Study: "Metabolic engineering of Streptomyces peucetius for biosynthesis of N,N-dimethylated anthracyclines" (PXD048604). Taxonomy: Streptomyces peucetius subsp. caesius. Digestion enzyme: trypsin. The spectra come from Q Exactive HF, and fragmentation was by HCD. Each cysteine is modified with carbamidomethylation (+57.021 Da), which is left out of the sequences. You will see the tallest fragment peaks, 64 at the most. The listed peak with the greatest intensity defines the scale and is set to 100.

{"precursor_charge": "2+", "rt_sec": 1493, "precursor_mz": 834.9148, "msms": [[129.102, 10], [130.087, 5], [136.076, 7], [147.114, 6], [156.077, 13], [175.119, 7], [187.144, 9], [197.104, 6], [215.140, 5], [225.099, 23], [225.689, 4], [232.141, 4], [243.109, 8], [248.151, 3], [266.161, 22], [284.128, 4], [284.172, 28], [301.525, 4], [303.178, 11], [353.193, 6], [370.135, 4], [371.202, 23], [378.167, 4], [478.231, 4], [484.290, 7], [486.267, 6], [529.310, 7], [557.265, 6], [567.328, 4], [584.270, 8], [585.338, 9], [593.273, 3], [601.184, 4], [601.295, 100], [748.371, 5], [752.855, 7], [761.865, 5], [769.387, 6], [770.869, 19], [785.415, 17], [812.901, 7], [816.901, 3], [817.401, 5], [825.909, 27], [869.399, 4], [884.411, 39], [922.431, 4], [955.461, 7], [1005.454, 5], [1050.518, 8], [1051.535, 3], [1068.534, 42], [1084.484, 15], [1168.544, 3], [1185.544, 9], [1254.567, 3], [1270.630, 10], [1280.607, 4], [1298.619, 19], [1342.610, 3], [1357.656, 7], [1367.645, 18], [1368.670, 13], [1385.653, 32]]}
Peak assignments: y1 147.114, y2 284.172, y3 371.202, y4 484.290, y5 585.338, y7 785.415, y10 1068.534, b2 215.140, b4 486.267, b5 601.295, b7 769.387, b8 884.411, b9 955.461, b9++ 478.231, b10 1084.484, b11 1185.544, b11++ 593.273, b12 1298.619, b13 1385.653, b14++ 761.865, y1-H2O 129.102, y1-NH3 130.087, y2-H2O 266.161, y3-H2O 353.193, y5-H2O 567.328, y10-H2O 1050.518, b5-NH3 584.270, b12-H2O 1280.607, b13-H2O 1367.645, b14-H2O++ 752.855, a2 187.144, a12 1270.630, a13 1357.656, precursor-H2O++ 825.909, internal SH-CO 197.104, internal SH 225.099
Possible identities:
#1 TLRDDPADAETLSHK (confidence 99%)
Modified residues: none | Elemental formula: C69H113N21O27 | Calculated monoisotopic mass: 1667.8115 Da | Mass error: +2.1 ppm | Bonds covered: 11 of 14 | From protein: Proline--tRNA ligase (proS, A0ABY6IFW4) | Protein positions: 14-28 | Species: Streptomyces peucetius | Order not shown by the fragments: T1-L2, R3-D4, P6-A7